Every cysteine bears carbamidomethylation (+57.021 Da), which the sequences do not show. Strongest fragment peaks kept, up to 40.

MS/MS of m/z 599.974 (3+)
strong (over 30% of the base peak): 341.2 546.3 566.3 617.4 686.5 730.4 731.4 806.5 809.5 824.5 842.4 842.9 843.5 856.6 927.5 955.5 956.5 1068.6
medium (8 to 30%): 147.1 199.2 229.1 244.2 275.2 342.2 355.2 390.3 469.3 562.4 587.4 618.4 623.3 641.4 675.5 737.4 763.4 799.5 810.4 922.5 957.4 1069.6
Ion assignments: 147.1 y1 +Q; 244.2 y2 +P; 341.2 y3 +P; 469.3 y4 +K; 566.3 y5 +P; 623.3 y6 +G; 809.5 y8 +DA; 922.5 y9 +I; 763.4 b7; 810.4 y8 M+1
Call: FDGVSQEIIDAGPKPPQ
Probability: 99%
Calculated monoisotopic mass: 1796.8945 Da
Explained intensity: 25%
Protein's organism: Nitrosopumilus maritimus
Stretches of unproven order: F1-E7, D10-A11

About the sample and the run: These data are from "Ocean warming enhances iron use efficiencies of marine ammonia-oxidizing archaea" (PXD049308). Sample source (organism): Nitrosopumilus maritimus SCM1. The sample: strain: SCM1; material: whole cells; medium: trace metal clean medium with 1 mM ammonia. The proteins were cleaved with trypsin. MS/MS acquired on Orbitrap Fusion. Fragment masses are of low resolution, good to about 0.5 m/z.